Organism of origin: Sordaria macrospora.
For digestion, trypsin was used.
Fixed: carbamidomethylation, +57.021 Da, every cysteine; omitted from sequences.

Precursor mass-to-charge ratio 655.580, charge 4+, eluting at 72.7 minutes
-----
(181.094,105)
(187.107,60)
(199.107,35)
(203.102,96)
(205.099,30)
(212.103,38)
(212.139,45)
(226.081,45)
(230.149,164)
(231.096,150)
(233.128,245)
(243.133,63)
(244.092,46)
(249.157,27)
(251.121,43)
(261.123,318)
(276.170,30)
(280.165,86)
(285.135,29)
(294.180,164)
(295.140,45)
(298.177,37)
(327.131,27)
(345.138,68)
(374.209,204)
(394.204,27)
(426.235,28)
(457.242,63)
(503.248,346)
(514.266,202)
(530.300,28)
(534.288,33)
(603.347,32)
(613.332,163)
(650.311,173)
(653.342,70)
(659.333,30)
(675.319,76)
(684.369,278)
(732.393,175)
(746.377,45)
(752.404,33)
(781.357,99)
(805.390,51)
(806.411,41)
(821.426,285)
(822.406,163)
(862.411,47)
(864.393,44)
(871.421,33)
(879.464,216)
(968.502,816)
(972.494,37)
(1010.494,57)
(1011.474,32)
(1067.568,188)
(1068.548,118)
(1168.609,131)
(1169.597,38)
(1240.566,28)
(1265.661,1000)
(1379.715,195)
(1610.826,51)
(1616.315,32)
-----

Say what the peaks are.
- y2, 294.180
- y3, 457.242
- y4, 514.266
- y5, 613.332
- y6, 684.369
- y7, 821.426
- y8, 968.502
- y9, 1067.568
- y9(2+), 534.288
- y10, 1168.609
- y11, 1265.661
- y12, 1379.715
- y14(2+), 805.390
- b2, 230.149
- b5, 603.347
- b6, 732.393
- b7, 879.464
- b8, 1010.494
- y2-18, 276.170
- y13-17(2+), 746.377
- y15-17(2+), 862.411
- b2-18, 212.139
- int PT, 199.107
- int TE-28, 203.102
- int NP, 212.103
- int EN-18, 226.081
- int TE, 231.096
- int PY-28, 233.128
- int LE, 243.133
- int EN, 244.092
- int PY, 261.123
- int PTV-18, 280.165
- int FH, 285.135
- int PTV, 298.177
- int TEN-18, 327.131
- int TEN, 345.138
- int PYL, 374.209
- int PYLE, 503.248
- int PTVFHA, 653.342
- int PYLEFM, 781.357

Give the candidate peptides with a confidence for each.
TKPYLEFMTENPTVFHAVGYFK (confidence 0.99)

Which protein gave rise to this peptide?
Vacuolar aminopeptidase 1 (SMACR_04402, A0A8S8ZKZ4), residues 62 to 83.

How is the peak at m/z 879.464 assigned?
Identity of m/z 879.464: b7 - the first 7 residues (TKPYLEF), charge 1+.